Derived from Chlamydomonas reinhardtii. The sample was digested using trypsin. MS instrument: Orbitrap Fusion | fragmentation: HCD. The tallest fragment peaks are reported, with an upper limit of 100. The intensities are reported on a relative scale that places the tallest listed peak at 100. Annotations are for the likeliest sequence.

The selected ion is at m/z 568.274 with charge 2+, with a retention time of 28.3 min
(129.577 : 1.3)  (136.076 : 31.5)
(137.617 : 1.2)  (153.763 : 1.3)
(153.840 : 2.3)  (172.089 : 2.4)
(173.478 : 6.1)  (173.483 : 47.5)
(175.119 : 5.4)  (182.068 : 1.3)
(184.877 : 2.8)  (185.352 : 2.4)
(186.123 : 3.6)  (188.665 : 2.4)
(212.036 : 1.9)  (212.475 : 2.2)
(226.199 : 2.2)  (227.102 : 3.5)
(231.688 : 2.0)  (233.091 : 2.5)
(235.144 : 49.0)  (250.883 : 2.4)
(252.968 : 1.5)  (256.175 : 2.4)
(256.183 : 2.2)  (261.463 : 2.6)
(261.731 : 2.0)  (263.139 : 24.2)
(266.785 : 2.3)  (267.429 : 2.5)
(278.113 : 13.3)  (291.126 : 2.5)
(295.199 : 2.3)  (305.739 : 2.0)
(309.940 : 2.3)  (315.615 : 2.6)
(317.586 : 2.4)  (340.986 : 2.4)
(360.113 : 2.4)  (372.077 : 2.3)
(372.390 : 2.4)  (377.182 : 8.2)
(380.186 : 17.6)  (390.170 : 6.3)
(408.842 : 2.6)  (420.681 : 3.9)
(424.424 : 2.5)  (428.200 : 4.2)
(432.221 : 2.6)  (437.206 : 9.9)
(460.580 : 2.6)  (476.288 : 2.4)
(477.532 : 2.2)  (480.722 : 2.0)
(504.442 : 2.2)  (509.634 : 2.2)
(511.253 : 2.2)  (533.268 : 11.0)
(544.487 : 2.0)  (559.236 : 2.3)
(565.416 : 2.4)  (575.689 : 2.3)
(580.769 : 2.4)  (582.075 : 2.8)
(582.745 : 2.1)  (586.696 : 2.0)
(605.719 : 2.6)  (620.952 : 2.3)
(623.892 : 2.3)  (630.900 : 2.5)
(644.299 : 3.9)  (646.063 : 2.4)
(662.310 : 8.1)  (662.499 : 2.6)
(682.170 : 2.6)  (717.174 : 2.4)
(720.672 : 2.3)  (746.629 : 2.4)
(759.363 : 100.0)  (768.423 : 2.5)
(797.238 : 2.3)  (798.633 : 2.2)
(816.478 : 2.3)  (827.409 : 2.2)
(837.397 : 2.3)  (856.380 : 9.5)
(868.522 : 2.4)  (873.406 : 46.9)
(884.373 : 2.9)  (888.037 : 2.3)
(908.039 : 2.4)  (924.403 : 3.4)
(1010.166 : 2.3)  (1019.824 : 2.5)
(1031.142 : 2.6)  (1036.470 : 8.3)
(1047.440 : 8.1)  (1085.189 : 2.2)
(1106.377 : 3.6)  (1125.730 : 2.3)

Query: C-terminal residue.
Arginine (R)

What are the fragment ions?
175.119 (y(1) +R), 432.221 (y(3) +QE), 533.268 (y(4) +T), 662.310 (y(5) +E), 759.363 (y(6) +P), 380.186 (y(6)++), 873.406 (y(7) +N), 437.206 (y(7)++), 1036.470 (y(8) +Y), 263.139 (b(2) +VY), 377.182 (b(3) +N), 644.299 (y(5)-H2O), 856.380 (y(7)-NH3), 428.200 (y(7)-H2O++), 235.144 (a(2)), 227.102 (internal PE), 278.113 (internal YN), 136.076 (immonium Y)

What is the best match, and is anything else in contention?
1) VYNPETQER - secure

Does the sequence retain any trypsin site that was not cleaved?
No, none.